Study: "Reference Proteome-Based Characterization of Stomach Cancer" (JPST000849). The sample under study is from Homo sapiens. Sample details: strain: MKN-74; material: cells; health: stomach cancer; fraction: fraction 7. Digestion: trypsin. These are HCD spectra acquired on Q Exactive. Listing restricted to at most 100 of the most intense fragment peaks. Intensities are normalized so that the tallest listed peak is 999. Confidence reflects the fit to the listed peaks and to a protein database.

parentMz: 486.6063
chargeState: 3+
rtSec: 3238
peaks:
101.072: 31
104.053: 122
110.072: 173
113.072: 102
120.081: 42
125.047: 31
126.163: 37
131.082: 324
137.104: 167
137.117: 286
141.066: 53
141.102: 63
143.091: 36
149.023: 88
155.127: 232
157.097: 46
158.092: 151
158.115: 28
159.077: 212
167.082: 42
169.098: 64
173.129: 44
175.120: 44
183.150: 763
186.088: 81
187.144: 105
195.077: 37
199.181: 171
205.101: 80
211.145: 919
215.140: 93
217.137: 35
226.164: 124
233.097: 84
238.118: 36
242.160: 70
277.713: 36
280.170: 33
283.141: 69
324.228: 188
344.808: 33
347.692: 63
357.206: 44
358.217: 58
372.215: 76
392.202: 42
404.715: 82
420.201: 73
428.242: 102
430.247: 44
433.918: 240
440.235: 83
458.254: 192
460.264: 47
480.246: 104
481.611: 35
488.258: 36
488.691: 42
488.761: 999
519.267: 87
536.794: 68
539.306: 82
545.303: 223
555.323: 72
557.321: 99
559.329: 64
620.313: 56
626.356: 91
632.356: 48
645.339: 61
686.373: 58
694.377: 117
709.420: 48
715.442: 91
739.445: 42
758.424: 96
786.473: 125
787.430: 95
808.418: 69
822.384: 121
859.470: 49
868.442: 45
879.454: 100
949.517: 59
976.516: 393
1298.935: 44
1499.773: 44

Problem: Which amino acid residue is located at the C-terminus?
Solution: That is lysine (K).

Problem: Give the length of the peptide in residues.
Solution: 14 residues.

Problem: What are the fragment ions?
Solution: 155.127 (y1+ +K[Label:13C(6)15N(2)]); 226.164 (y2+ +A); 357.206 (y3+ +M); 458.254 (y4+ +T); 557.321 (y5+ +V); 694.377 (y6+ +H); 347.692 (y6++); 808.418 (y7+ +N); 404.715 (y7++); 879.454 (y8+ +A); 440.235 (y8++); 976.516 (y9+ +P); 488.761 (y9++); 545.303 (y10++ +L); 433.918 (y12+++ +PL); 159.077 (b2+ +AS); 137.117 (y1-H2O+); 539.306 (y5-H2O+); 480.246 (y9-NH3++); 536.794 (y10-NH3++); 141.066 (b2-H2O+); 238.118 (b3-H2O+); 131.082 (a2+); 283.141 (int PAN); 324.228 (int PLL); 420.201 (int PANH); 519.267 (int PANHV); 620.313 (int PANHVT); 104.053 (immonium M); 110.072 (immonium H)

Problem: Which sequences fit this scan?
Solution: ASPLLPANHVTMAK[Label:13C(6)15N(2)]
Est. probability: 0.99